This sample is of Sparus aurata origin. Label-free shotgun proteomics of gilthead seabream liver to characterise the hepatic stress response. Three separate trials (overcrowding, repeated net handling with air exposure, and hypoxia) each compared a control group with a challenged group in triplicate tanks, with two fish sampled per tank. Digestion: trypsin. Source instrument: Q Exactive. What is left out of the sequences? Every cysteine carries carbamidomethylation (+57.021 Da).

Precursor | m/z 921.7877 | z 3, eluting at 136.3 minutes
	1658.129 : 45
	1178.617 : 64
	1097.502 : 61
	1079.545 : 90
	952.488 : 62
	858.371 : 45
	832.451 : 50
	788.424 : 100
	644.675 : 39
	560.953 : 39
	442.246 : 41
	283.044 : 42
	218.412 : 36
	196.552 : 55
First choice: DREPCLSPAAFVNQVQYSNILEGR, 60%
Neutral mass: 2762.341 Da
Fragment ions:
- 788.424: y7+
- 1079.545: y9+
- 1178.617: y10+
- 1097.502: b10+
- 858.371: b7+